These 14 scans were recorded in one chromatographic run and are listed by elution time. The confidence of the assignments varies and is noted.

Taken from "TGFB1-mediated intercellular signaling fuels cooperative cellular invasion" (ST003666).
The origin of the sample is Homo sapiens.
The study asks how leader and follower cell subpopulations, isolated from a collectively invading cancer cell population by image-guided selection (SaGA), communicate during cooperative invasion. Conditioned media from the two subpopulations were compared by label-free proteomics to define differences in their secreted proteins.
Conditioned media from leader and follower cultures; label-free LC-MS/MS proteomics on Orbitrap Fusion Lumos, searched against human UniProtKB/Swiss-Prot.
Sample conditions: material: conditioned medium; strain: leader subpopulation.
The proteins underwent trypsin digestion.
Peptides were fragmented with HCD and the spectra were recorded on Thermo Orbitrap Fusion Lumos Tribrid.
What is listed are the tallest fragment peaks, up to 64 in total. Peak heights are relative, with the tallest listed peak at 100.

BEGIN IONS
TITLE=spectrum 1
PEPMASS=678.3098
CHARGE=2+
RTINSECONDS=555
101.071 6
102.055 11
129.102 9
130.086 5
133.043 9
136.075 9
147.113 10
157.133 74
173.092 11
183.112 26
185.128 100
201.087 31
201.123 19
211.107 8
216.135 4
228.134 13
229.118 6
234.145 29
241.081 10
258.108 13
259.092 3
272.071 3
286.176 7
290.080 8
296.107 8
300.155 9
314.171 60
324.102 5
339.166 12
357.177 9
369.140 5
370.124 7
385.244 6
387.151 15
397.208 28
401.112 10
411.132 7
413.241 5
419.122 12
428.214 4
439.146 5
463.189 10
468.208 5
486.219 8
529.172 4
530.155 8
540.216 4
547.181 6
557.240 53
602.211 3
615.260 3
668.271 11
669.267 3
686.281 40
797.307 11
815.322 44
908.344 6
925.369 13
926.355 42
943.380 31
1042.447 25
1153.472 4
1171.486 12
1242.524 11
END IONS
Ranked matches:
1) IAEVQEEC(cam)YSK (0.99)
Assignments: imm(Q) 101.071 | imm(E) 102.055 | y1-H2O 129.102 | y1-NH3 130.086 | imm(C(cam)) 133.043 | imm(Y) 136.075 | y1 147.113 | a2 157.133 | internal AE-CO 173.092 | b2 185.128 | internal AE 201.087 | internal EV-CO 201.123 | internal EV-H2O 211.107 | y2-H2O 216.135 | internal VQ 228.134 | internal EV 229.118 | y2 234.145 | internal EE-H2O 241.081 | internal QE 258.108 | internal EE 259.092 | internal EC(cam)-H2O 272.071 | a3 286.176 | internal EC(cam) 290.080 | internal C(cam)Y-CO 296.107 | internal AEV 300.155 | b3 314.171 | internal C(cam)Y 324.102 | internal EVQ-H2O 339.166 | internal EVQ 357.177 | internal QEE-H2O 369.140 | a4 385.244 | internal QEE 387.151 | y3 397.208 | internal EEC(cam)-H2O 401.112 | internal C(cam)YS 411.132 | b4 413.241 | internal EEC(cam) 419.122 | internal AEVQ 428.214 | y7-H2O++ 463.189 | internal EVQE 486.219 | y4-NH3 540.216 | internal QEEC(cam) 547.181 | y4 557.240 | y5-H2O 668.271 | y5 686.281 | y6-H2O 797.307 | y6 815.322 | y7-H2O 925.369 | y7-NH3 926.355 | y7 943.380 | y8 1042.447 | y9-H2O 1153.472 | y9 1171.486 | y10 1242.524

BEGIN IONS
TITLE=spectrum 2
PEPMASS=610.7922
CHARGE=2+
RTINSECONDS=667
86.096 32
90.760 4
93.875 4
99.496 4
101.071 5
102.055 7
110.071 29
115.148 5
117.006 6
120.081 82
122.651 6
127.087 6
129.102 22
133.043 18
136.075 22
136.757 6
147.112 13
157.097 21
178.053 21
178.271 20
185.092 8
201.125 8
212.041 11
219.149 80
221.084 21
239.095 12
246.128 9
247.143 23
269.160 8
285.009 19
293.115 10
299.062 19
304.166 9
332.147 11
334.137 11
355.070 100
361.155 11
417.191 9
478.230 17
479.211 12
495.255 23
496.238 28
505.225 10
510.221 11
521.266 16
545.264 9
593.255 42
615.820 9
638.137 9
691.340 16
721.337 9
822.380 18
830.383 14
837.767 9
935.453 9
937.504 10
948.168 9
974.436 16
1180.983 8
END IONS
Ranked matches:
1) FVGSPVEDNEK (0.70)
2) another sequence or form (0.30)
Assignments: imm(E) 102.055 | imm(F) 120.081 | y1-H2O 129.102 | y1 147.112 | a2 219.149 | b2 247.143 | b3 304.166 | y9-NH3++ 479.211 | y4 505.225 | y7 830.383 | y9 974.436

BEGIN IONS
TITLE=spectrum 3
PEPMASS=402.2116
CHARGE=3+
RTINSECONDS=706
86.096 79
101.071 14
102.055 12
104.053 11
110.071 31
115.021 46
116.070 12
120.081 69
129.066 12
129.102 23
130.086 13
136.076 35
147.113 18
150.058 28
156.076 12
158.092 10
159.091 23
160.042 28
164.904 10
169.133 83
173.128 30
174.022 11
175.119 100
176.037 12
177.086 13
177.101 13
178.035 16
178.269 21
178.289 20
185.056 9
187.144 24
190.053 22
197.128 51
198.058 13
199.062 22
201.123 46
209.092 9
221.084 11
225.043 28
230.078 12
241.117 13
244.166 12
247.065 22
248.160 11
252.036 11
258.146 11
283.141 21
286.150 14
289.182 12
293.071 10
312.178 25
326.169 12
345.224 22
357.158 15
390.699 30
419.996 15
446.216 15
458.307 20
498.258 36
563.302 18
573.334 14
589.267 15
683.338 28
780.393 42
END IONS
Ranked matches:
1) VPVEPGQWHR (0.99)
Assignments: imm(Q) 101.071 | imm(E) 102.055 | imm(H) 110.071 | y1-NH3 158.092 | imm(W) 159.091 | a2 169.133 | y1 175.119 | b2 197.128 | y3-NH3++ 241.117 | internal PGQ 283.141 | y2 312.178 | internal PVE 326.169 | y6++ 390.699 | y7-H2O++ 446.216 | y3 498.258 | y5 683.338 | y6 780.393

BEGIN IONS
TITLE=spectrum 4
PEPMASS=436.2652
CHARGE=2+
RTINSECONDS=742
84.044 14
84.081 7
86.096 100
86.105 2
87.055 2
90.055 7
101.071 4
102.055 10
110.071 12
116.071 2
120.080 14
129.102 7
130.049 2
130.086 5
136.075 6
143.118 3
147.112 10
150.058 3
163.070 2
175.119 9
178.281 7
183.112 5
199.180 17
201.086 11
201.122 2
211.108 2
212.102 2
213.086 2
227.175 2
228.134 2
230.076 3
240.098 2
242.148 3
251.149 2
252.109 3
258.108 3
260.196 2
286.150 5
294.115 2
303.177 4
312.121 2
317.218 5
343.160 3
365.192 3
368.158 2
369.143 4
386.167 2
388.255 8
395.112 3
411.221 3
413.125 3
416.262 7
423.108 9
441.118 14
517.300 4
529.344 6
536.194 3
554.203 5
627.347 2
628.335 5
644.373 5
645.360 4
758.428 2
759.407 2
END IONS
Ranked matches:
1) LLQEAGIK (0.99)
Assignments: imm(E-H2O) 84.044 | imm(K-NH3) 84.081 | imm(L/I) 86.096 | imm(Q) 101.071 | imm(E) 102.055 | y1-H2O 129.102 | y1-NH3 130.086 | y1 147.112 | a2 199.180 | internal EA 201.086 | b2 227.175 | internal QE-H2O 240.098 | internal LQ 242.148 | internal QE 258.108 | y2 260.196 | y3 317.218 | internal QEAG 386.167 | y4 388.255 | y5 517.300 | y6-H2O 627.347 | y6-NH3 628.335 | y6 645.360 | y7 758.428

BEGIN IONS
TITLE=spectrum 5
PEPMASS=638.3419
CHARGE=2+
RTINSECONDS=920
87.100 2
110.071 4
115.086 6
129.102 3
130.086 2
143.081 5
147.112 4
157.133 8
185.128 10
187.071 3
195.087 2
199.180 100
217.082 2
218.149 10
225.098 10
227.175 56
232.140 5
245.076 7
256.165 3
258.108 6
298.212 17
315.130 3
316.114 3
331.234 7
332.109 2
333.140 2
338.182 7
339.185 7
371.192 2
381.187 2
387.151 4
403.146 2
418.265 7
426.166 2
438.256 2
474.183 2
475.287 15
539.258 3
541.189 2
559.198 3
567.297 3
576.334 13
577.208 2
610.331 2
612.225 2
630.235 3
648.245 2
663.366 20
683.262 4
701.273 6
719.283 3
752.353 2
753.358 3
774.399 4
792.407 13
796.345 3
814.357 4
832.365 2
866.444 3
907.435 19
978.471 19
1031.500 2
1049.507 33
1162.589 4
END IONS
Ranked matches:
1) ILAADESTGSIAK (0.99)
Assignments: internal AA-CO 115.086 | y1-H2O 129.102 | y1-NH3 130.086 | internal AA 143.081 | y1 147.112 | internal LA-CO 157.133 | internal LA 185.128 | internal AD 187.071 | a2 199.180 | internal ES 217.082 | y2 218.149 | b2 227.175 | internal DE 245.076 | internal LAA 256.165 | internal AAD 258.108 | b3 298.212 | internal ADE 316.114 | y3 331.234 | internal DES 332.109 | internal STGS 333.140 | internal LAAD 371.192 | internal AADE 387.151 | internal ADES 403.146 | y4 418.265 | y5 475.287 | y6 576.334 | y7 663.366 | y8-H2O 774.399 | y8 792.407 | y9 907.435 | y10 978.471 | y11-H2O 1031.500 | y11 1049.507 | y12 1162.589

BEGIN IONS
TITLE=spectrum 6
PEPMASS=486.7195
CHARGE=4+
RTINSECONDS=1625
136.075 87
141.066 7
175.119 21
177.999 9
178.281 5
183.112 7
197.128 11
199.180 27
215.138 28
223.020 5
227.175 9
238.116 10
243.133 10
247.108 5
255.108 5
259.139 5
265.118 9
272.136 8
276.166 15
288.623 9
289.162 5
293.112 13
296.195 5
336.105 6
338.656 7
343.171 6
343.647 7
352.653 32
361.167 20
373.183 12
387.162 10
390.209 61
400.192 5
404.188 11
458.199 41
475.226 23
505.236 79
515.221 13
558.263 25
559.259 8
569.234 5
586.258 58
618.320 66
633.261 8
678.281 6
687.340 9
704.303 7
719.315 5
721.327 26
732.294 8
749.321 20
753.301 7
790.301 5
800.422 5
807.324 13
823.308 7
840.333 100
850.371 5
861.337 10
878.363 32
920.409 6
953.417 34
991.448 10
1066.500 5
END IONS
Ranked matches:
1) ADRDQYELLC(cys)LDNTR (0.85)
2) another sequence or form (0.15)
Assignments: imm(Y) 136.075 | y1 175.119 | internal LL-CO 199.180 | internal EL-CO 215.138 | internal LL 227.175 | internal EL 243.133 | y2-NH3 259.139 | internal YE-CO 265.118 | internal DR 272.136 | y2 276.166 | internal YE 293.112 | internal LC(cys) 336.105 | b3 343.171 | y3-NH3 373.183 | internal DRD 387.162 | y3 390.209 | internal RDQ 400.192 | b4 458.199 | y4 505.236 | internal DRDQ 515.221 | a5 558.263 | b5-NH3 569.234 | b5 586.258 | y5 618.320 | a6 721.327 | b6-NH3 732.294 | b6 749.321 | y6-NH3 823.308 | y6 840.333 | a7 850.371 | b7-NH3 861.337 | b7 878.363 | y7 953.417 | b8 991.448 | y8 1066.500

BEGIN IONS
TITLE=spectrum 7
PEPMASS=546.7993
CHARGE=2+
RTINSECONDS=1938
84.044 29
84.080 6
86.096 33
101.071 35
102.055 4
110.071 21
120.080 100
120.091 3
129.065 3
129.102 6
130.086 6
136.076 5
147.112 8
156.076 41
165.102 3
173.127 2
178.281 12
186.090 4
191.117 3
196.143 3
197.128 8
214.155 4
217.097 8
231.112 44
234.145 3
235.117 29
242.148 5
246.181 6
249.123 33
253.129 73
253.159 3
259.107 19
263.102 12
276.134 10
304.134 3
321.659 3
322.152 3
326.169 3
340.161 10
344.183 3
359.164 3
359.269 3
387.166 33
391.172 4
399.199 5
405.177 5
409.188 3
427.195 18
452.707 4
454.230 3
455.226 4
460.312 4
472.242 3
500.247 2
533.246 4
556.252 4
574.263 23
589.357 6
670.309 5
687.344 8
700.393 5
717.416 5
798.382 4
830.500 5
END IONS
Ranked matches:
1) FDLQETLVK (0.98)
Assignments: imm(E-H2O) 84.044 | imm(K-NH3) 84.080 | imm(L/I) 86.096 | imm(Q) 101.071 | imm(E) 102.055 | imm(F) 120.080 | y1-H2O 129.102 | y1-NH3 130.086 | y1 147.112 | y2 246.181 | b2 263.102 | internal ETL-H2O 326.169 | internal ETL 344.183 | y3 359.269 | y4 460.312 | internal LQET 472.242 | y5 589.357 | y6-NH3 700.393 | y6 717.416 | y7 830.500

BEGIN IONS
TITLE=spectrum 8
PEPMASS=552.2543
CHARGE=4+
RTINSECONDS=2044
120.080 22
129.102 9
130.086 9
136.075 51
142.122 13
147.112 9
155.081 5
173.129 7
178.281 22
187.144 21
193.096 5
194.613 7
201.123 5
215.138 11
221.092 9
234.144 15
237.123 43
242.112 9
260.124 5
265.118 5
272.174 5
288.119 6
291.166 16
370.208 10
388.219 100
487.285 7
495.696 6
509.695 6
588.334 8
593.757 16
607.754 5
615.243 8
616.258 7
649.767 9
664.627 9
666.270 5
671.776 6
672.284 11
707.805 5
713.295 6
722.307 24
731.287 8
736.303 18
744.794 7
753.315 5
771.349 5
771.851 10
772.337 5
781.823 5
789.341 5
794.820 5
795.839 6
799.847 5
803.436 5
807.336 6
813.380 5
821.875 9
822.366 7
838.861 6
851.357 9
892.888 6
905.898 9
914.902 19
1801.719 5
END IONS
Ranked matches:
1) ITYGETGGNSPVQEFTVPGSK with a calcium ion in place of two protons (+37.947 Da) (unlocalised) (0.90)
Assignments: imm(F) 120.080 | y1-H2O 129.102 | y1-NH3 130.086 | imm(Y) 136.075 | y1 147.112 | internal PG 155.081 | internal TV-CO 173.129 | a2 187.144 | internal YG-CO 193.096 | y4++ 194.613 | internal TV 201.123 | b2 215.138 | internal YG 221.092 | y2 234.144 | internal TY-CO 237.123 | internal PGS 242.112 | internal TY 265.118 | internal GET 288.119 | y3 291.166 | y4-H2O 370.208 | y4 388.219 | y5 487.285 | y6 588.334 | y15++ 771.349 | y15++ M+1 771.851 | y16++ 821.875 | y18-H2O++ 905.898 | y18++ 914.902

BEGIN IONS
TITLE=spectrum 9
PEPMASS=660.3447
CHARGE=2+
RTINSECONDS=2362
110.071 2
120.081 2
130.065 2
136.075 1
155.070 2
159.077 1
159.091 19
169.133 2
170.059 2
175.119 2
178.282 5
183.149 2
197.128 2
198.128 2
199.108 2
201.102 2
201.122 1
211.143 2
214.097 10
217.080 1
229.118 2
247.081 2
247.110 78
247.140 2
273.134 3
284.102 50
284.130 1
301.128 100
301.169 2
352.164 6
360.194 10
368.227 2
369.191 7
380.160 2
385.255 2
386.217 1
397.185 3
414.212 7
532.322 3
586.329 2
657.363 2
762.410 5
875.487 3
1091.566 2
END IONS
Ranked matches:
1) LDSELTEFPLR (0.85)
2) another sequence or form (0.15)
Assignments: imm(F) 120.081 | y1 175.119 | a2 201.122 | b2 229.118 | y3-NH3 368.227 | y3 385.255 | y4 532.322 | y6 762.410 | y7 875.487 | y9 1091.566

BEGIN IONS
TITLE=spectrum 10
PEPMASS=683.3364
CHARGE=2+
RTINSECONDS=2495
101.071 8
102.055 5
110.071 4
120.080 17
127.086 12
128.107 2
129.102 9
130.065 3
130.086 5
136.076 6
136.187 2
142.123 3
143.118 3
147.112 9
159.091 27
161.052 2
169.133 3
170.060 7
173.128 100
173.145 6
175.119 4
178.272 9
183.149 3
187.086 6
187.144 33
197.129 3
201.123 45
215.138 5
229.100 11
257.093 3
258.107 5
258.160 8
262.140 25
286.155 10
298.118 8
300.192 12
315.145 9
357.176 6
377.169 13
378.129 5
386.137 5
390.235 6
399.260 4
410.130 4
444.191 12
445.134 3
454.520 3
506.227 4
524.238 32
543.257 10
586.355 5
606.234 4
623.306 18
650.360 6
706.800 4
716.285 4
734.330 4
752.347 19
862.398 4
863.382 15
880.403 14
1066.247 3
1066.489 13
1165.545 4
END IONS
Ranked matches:
1) SIVWQEVFDDK (0.99)
Assignments: imm(Q) 101.071 | imm(E) 102.055 | imm(F) 120.080 | y1-H2O 129.102 | y1-NH3 130.086 | y1 147.112 | imm(W) 159.091 | a2 173.128 | b2 201.123 | internal QE 258.107 | internal VW-CO 258.160 | y2 262.140 | internal VW 286.155 | b3 300.192 | internal WQ 315.145 | internal QEV 357.176 | y3 377.169 | internal FDD 378.129 | internal WQE 444.191 | y4-H2O 506.227 | y4 524.238 | internal VWQE 543.257 | y5 623.306 | y6-H2O 734.330 | y6 752.347 | y7-H2O 862.398 | y7-NH3 863.382 | y7 880.403 | y8 1066.489 | y9 1165.545

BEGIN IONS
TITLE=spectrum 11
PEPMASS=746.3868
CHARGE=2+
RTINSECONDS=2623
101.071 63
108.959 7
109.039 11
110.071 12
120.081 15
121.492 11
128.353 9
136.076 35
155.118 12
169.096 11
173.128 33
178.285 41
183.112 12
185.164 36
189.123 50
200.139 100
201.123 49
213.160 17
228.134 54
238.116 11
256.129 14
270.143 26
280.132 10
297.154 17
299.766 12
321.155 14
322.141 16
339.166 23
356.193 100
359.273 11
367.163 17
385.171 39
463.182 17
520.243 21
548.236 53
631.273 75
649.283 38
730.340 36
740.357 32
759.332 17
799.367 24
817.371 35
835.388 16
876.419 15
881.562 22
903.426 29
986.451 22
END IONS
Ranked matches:
1) NLQPASEYTVSLVA (0.85)
2) another sequence or form (0.15)
Assignments: imm(Q) 101.071 | imm(Y) 136.076 | y2 189.123 | a2 200.139 | b2 228.134 | internal PAS 256.129 | internal QPA 297.154 | b3-NH3 339.166 | b3 356.193 | internal PASE 385.171 | internal PASEY 548.236 | internal PASEYT 649.283 | b7 740.357 | b8 903.426 | b9-H2O 986.451

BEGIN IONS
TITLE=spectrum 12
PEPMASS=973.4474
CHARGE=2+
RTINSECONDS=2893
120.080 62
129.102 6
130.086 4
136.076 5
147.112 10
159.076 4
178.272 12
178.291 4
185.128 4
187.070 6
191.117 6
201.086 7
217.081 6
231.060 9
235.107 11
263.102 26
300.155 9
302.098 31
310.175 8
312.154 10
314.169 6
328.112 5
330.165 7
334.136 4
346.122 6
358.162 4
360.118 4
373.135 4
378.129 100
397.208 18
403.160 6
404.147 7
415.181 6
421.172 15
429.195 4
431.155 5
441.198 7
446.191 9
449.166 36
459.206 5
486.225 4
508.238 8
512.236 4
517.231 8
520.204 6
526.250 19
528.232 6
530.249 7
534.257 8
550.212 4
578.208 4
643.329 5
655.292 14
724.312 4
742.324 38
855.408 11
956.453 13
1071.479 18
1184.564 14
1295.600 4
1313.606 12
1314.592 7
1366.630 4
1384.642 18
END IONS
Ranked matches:
1) FDDAIAELDTLSEESYK (0.99)
Assignments: imm(F) 120.080 | y1-H2O 129.102 | y1-NH3 130.086 | imm(Y) 136.076 | y1 147.112 | internal DA-CO 159.076 | internal AI 185.128 | internal DA 187.070 | internal AE 201.086 | internal DT 217.081 | internal DD 231.060 | a2 235.107 | b2 263.102 | internal DAI 300.155 | internal DDA 302.098 | y2 310.175 | internal LDT-H2O 312.154 | internal IAE 314.169 | internal SEE-H2O 328.112 | internal LDT 330.165 | internal SEE 346.122 | internal ELD 358.162 | b3-H2O 360.118 | b3 378.129 | y3 397.208 | internal DDAI 415.181 | a4 421.172 | internal AELD 429.195 | b4-H2O 431.155 | b4 449.166 | internal ELDT 459.206 | y4-H2O 508.238 | y4 526.250 | y5 655.292 | y6-H2O 724.312 | y6 742.324 | y7 855.408 | y8 956.453 | y9 1071.479 | y10 1184.564 | y11-H2O 1295.600 | y11 1313.606 | y12-H2O 1366.630 | y12 1384.642

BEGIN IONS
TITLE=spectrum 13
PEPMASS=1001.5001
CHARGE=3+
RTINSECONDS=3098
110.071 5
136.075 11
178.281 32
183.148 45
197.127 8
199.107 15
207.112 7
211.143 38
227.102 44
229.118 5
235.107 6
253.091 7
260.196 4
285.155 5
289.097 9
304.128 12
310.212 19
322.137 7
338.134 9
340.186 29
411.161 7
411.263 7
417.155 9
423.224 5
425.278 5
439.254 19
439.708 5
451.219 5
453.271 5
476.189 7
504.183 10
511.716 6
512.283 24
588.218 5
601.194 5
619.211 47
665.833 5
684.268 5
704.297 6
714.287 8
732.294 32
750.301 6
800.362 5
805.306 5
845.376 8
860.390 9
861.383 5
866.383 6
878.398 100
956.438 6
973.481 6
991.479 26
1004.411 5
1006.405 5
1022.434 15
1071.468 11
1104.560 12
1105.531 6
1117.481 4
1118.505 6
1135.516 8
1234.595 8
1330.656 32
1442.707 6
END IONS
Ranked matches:
1) YASIC(cam)QQNGIVPIVEPEILPD(-h2o)GDHDLK (0.20)
2) YASIC(cam)QQNGIVPIVEPEILPDGD(-h2o)HDLK (0.20)
3) another sequence or form (0.60)
These differ only in where the modification sits.
Assignments (top candidate): imm(H) 110.071 | imm(Y) 136.075 | a2 207.112 | b2 235.107 | y2 260.196 | internal NGI 285.155 | b3-H2O 304.128 | internal IVP 310.212 | b3 322.137 | internal PEI 340.186 | internal C(cam)QQ 417.155 | internal PIVE 439.254 | y8++ 439.708 | internal PEIL 453.271 | internal PD(-h2o)GDH 504.183 | y4 512.283 | internal PD(-h2o)GDHD 619.211 | y12++ 665.833 | y8-H2O 860.390 | y8 878.398 | y9-H2O 973.481 | y9 991.479 | b9-H2O 1004.411 | b9 1022.434 | y10 1104.560 | b10 1135.516 | b11 1234.595 | y12 1330.656

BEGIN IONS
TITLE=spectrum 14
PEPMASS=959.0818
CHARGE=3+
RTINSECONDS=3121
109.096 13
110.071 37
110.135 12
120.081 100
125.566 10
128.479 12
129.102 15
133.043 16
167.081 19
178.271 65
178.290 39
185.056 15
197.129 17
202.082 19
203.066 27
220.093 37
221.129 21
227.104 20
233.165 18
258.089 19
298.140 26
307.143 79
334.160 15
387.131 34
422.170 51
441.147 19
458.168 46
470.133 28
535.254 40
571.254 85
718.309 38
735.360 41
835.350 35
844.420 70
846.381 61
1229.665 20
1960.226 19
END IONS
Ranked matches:
1) C(cam)PEALFQPSFLGM(ox)ESC(cam)GIHETTFNS (0.85)
2) another sequence or form (0.15)
Assignments: imm(H) 110.071 | imm(F) 120.081 | a1 133.043 | y2-H2O 202.082 | y2-NH3 203.066 | y2 220.093 | b2 258.089 | internal PEA 298.140 | b3 387.131 | b4 458.168 | b5 571.254 | b6 718.309 | y7 835.350 | b7 846.381